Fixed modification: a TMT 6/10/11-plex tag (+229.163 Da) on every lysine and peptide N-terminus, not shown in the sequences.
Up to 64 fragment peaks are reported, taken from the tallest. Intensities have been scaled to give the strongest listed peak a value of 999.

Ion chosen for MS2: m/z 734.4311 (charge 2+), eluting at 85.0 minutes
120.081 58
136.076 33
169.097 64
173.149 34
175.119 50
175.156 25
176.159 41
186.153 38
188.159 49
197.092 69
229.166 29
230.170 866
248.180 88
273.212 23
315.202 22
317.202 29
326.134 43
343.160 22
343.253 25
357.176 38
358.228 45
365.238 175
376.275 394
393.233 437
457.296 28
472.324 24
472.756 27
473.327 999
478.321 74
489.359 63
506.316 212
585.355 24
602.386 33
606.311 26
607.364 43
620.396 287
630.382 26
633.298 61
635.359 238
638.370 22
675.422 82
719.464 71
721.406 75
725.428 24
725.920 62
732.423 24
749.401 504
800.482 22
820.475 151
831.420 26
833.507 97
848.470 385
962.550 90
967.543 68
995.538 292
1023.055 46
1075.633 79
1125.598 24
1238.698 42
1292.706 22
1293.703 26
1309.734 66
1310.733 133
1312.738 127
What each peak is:
y1	376.28
y2	473.33
y3	620.40
y4	719.46
y5	833.51
y6	962.55
y7	1075.63
b1	393.23
b2	506.32
b3	635.36
b4	749.40
b5	848.47
b6	995.54
y3-H2O	602.39
a1	365.24
a2	478.32
a3	607.36
a4	721.41
a5	820.48
a6	967.54
precursor-H2O 2+	725.43
precursor-NH3 2+	725.92
int ENV	343.16
int IEN	357.18
immonium F	120.08
immonium Y	136.08
whole tag	230.17
Suggested sequence: YIENVFPK (0.99)
Molecular formula: C65[13C]8H112N12[15N]2O17
Precursor error: -4.3 ppm
Share of listed intensity explained: 78%
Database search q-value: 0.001
Protein's organism: Drosophila melanogaster
Neutral mass: 1466.848 Da

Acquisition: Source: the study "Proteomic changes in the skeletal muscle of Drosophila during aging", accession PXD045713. Species sampled: Drosophila melanogaster. Experimental condition: run type: fraction series; strain: w1118; material: thorax (skeletal muscle), male; mixed conditions: age 1 week and 8 weeks; fraction: 2. Cleavage enzyme: trypsin. Instrument used: Orbitrap Fusion. Fragmentation used: HCD.